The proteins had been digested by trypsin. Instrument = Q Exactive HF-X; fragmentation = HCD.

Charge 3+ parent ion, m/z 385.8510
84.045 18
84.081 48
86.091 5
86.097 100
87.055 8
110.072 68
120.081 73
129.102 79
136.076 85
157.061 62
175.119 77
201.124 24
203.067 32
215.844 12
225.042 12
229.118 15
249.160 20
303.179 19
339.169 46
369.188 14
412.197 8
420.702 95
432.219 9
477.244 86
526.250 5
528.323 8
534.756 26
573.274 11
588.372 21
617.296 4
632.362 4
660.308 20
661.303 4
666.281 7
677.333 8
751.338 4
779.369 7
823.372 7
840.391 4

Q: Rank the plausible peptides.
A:
#1 SDLYSSGRDR: near certain

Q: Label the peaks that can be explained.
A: 86.10 L/I immonium | 136.08 Y immonium | 175.12 y1 | 201.12 internal DL-CO | 203.07 b2 | 229.12 internal DL | 339.17 y6++ | 420.70 y7++ | 477.24 y8++ | 534.76 y9++ | 573.27 y5-NH3 | 660.31 y6-NH3 | 677.33 y6 | 823.37 y7-NH3 | 840.39 y7

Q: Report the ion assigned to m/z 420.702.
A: What appears at m/z 420.702 is y7++, namely the last 7 residues (YSSGRDR), charge 2+.

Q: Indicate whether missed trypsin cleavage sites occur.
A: The number of missed sites is 1: after R8.

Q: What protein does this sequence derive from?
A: RNA-binding motif protein, X chromosome (Rbmx, Q9WV02), residues 332 to 341 (not unique: other genes encoding it, 2).